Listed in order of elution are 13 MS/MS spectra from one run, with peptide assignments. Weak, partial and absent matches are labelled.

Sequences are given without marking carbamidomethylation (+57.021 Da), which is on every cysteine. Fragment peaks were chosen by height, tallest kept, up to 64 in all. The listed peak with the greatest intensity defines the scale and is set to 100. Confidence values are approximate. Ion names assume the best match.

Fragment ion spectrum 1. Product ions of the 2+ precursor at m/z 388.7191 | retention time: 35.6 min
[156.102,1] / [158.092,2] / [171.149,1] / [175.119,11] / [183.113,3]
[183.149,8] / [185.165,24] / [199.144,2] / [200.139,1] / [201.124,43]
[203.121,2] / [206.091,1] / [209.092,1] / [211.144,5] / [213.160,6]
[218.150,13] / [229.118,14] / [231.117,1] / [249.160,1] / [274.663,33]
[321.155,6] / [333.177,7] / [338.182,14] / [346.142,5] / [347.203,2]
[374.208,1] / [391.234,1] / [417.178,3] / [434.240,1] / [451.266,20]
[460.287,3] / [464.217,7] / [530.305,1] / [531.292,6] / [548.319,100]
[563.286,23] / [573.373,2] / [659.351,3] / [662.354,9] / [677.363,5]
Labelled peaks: b2-NH3 at 183.113, b2 at 200.139, y2-NH3 at 201.124, y2 at 218.150, y4 at 464.217
Putative IDs:
1) KAIDMAK: 0.25
2) SDILATR at M+1: 0.10
Another sequence also explains some of the peaks.
Observed mass: 775.424 Da

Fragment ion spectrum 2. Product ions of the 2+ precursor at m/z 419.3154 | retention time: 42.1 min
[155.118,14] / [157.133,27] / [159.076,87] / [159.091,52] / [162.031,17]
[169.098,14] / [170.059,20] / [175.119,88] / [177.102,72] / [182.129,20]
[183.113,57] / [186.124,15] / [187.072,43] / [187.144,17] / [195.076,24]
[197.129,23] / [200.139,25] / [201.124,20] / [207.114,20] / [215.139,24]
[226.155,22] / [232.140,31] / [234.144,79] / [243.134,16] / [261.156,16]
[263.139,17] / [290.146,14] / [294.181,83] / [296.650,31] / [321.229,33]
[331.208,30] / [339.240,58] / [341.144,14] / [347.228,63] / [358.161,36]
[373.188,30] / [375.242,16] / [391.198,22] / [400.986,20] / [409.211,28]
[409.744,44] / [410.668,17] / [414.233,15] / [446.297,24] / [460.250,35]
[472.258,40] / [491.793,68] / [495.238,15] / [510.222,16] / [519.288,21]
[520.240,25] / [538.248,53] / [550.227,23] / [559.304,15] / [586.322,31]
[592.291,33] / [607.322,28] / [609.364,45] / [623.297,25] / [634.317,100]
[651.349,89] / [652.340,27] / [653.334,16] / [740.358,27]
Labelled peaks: nothing assigned
Putative IDs: no peptide assigned
Observed mass: 836.616 Da

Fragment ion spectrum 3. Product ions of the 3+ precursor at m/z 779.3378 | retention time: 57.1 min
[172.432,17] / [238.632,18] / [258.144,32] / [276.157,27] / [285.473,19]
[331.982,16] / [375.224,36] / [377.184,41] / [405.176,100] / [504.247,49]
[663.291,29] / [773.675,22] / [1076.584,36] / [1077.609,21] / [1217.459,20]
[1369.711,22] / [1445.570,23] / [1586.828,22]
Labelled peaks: nothing assigned
Putative IDs: unassigned
Observed mass: 2334.992 Da

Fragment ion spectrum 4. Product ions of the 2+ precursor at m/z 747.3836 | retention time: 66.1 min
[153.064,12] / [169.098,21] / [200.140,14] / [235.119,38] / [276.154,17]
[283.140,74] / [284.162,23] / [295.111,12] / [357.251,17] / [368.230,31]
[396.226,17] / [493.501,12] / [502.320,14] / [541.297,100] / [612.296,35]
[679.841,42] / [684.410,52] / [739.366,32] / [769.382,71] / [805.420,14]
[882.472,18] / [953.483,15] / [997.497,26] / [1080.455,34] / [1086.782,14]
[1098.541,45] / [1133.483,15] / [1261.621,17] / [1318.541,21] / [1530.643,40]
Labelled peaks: nothing assigned
Putative IDs: none found
Observed mass: 1492.753 Da

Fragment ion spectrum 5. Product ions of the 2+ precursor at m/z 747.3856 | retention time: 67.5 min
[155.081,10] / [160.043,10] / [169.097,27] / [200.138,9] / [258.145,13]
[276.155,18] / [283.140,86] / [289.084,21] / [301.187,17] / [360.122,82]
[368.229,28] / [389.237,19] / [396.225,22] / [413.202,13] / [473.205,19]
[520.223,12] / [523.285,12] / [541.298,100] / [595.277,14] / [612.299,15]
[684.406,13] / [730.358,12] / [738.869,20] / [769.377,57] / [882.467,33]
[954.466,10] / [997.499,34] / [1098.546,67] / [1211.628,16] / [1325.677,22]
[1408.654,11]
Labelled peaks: nothing assigned
Putative IDs: unknown
Observed mass: 1492.757 Da

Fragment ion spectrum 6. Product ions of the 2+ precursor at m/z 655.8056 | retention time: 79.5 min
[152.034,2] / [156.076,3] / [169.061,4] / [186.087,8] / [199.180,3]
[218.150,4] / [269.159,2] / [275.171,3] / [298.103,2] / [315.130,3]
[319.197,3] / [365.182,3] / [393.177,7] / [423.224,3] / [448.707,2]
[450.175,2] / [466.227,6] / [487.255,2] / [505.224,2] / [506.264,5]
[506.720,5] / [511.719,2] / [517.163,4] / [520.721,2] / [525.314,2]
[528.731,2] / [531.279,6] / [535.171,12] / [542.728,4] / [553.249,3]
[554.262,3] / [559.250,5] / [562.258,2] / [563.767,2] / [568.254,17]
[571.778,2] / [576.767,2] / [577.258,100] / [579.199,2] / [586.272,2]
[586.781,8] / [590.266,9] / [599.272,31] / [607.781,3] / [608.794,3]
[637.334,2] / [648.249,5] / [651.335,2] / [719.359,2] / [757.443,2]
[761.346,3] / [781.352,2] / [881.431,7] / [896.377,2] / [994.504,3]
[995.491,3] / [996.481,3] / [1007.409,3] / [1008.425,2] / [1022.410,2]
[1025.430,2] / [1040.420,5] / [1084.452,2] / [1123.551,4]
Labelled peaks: nothing assigned
Putative IDs: unknown
Observed mass: 1309.597 Da
Some peaks fit a peptide that may have been co-isolated: GQEITEEVFEK (2+, m/z 654.82): b2 at 186.087, b3 at 315.130, y3 at 423.224, y5 at 651.335, y7 at 881.431, y8 at 994.504, y9 at 1123.551

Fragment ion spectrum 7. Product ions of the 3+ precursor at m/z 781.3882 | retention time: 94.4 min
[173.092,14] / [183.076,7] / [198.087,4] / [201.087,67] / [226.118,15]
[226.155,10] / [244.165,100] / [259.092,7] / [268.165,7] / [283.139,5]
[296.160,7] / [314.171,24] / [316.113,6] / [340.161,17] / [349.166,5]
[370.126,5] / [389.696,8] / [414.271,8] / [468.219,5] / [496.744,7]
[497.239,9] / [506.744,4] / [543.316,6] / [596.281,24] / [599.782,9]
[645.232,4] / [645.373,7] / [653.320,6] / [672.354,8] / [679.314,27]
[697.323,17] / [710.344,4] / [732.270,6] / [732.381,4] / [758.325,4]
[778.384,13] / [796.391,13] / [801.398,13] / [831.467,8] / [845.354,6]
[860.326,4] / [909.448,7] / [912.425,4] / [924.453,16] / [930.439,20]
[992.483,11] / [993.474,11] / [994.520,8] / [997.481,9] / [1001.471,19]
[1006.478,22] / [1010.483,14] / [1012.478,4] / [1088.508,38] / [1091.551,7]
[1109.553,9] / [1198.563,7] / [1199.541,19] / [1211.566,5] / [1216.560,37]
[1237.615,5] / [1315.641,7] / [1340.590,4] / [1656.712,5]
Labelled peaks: nothing assigned
Putative IDs: no confident match
Observed mass: 2341.143 Da

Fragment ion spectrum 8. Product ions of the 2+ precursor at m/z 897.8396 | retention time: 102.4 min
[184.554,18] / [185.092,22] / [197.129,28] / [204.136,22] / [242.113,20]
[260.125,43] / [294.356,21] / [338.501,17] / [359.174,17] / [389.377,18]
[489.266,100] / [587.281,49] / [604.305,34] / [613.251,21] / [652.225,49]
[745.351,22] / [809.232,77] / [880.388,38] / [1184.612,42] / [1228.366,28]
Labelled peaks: nothing assigned
Putative IDs: unidentified
Observed mass: 1793.665 Da

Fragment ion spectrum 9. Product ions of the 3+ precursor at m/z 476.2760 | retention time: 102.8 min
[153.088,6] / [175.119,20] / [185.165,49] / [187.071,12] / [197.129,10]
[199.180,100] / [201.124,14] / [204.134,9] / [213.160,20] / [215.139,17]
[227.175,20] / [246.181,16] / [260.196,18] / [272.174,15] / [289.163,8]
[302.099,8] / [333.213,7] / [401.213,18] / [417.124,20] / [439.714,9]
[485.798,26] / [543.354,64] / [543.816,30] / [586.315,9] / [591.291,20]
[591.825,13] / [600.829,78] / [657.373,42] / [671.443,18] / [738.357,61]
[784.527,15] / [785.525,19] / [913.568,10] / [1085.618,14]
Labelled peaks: nothing assigned
Putative IDs: not identified
Observed mass: 1425.806 Da

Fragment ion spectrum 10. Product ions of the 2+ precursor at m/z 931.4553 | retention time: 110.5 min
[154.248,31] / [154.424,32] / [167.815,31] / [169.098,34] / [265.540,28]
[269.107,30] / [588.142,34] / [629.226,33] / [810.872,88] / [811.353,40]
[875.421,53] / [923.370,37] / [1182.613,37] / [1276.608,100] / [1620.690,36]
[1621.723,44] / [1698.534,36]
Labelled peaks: nothing assigned
Putative IDs: not identified
Observed mass: 1860.896 Da

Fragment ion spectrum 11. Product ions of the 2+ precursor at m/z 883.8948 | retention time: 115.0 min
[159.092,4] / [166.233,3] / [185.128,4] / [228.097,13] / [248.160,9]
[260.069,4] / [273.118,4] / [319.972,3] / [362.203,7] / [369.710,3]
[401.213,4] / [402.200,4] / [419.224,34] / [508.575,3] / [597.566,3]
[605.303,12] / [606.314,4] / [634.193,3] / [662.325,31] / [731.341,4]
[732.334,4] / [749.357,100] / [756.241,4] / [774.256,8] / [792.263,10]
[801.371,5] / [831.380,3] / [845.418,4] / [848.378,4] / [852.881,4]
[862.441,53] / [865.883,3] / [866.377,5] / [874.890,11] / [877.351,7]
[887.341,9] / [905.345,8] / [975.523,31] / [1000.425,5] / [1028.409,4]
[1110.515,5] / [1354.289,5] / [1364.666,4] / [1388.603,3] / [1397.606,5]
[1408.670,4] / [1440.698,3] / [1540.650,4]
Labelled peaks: nothing assigned
Putative IDs: none found
Observed mass: 1765.775 Da

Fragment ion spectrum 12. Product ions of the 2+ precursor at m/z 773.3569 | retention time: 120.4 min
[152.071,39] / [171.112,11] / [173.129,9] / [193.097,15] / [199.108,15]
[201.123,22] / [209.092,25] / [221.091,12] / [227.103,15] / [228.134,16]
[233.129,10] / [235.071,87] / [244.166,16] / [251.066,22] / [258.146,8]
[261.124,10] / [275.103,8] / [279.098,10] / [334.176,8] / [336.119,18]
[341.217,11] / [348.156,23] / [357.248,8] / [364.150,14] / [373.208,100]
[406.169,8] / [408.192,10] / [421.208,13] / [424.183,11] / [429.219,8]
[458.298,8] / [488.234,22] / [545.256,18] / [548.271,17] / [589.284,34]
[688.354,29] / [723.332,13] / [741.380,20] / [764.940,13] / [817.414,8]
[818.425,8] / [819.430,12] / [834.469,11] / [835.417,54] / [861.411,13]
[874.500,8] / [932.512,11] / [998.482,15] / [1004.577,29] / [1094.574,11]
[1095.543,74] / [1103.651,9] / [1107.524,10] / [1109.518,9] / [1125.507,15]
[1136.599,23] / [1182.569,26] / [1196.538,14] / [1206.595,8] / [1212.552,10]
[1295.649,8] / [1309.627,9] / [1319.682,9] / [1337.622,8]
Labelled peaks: nothing assigned
Putative IDs: unassigned
Observed mass: 1544.699 Da

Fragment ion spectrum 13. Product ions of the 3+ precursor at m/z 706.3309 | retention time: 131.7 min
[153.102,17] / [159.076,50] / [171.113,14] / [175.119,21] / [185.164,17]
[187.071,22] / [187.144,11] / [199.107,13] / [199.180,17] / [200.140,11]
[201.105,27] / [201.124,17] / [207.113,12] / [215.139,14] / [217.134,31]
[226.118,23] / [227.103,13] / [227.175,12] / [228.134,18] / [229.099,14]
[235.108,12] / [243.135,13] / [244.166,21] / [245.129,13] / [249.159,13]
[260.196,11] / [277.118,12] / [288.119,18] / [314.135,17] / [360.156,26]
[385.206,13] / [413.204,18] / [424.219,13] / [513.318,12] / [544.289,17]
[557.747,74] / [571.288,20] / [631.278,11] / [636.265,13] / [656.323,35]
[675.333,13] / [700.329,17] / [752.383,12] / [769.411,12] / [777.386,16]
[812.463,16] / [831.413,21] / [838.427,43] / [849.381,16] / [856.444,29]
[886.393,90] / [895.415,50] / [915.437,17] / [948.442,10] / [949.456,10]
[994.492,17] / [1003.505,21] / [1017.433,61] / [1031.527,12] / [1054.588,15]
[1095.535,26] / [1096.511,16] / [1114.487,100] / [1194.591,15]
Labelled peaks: int. GE-CO at 159.076, int. PT-CO at 171.113, int. GE at 187.071, int. PT at 199.107, int. PM-CO at 201.105, int. LS at 201.124, int. SF-CO at 207.113, int. FP-CO at 217.134, b2-H2O at 226.118, b2-NH3 at 227.103, int. PM at 229.099, int. SF at 235.108, int. FP at 245.129, int. EF at 277.118, int. PTD at 314.135, b7^2+ at 385.206, int. PTDV at 413.204, y4 at 424.219, y10^2+ at 557.747, y5 at 571.288, y11^2+ at 631.278, b6 at 656.323, y6 at 700.329, b7-NH3 at 752.383, b7 at 769.411, b8-H2O at 838.427, b8 at 856.444, y8 at 886.393, b17-H2O^2+ at 895.415, b9 at 1003.505, y9 at 1017.433, y10 at 1114.487
Putative IDs:
1) DKPTDVLSFPMGEEFGGYK: 0.90
PTMs: none | Mass error: -5.4 ppm | Bond coverage: 9 of 18 | Observed mass: 2115.971 Da

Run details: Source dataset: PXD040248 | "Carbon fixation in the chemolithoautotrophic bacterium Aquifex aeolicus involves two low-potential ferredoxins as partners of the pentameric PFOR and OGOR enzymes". The sample was taken from Aquifex aeolicus. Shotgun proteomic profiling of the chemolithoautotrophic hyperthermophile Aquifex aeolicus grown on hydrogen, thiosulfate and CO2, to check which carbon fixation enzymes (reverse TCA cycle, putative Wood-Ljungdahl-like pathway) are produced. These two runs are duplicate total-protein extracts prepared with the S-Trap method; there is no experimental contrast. Enzyme used for proteolysis: trypsin. MS2 spectra: HCD, acquired on Q Exactive.